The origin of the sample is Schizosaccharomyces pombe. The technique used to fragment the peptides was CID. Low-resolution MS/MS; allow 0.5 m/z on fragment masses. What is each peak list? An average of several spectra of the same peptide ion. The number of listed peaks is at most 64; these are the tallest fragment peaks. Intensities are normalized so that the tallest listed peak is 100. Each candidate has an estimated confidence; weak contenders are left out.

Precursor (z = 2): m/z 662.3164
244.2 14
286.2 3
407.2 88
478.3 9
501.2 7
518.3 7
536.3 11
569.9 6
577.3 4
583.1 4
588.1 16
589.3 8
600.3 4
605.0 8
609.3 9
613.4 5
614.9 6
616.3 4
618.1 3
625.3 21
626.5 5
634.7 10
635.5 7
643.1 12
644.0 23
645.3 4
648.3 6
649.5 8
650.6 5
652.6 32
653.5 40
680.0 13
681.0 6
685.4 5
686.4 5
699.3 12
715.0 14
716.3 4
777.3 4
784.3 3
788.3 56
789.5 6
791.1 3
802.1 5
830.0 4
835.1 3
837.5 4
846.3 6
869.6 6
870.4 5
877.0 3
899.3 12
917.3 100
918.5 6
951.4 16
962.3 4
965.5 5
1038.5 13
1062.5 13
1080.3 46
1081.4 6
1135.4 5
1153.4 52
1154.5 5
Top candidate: AVDSYYFAYPK - 99%
Formula: C65H86N12O18; Calculated mass: 1322.6183 Da; Explained intensity: 64%; Protein match: TPR repeat-containing protein P27G11.02 (SPAP27G11.02, Q9P7N6); Residues: 269-279; Stretches of unproven order: A1-V2, P10-K11
Fragment assignments:
  244.2 y(2)
  286.2 b(3)
  407.2 y(3)
  478.3 y(4)
  518.3 b(5)-H2O
  536.3 b(5)
  577.3 y(9)++
  625.3 y(5)
  653.5 p-H2O++
  699.3 b(6)
  788.3 y(6)
  846.3 b(7)
  899.3 b(8)-H2O
  917.3 b(8)
  951.4 y(7)
  1038.5 y(8)
  1062.5 b(9)-H2O
  1080.3 b(9)
  1081.4 b(9) iso1
  1135.4 y(9)-H2O
  1153.4 y(9)
  1154.5 y(9) iso1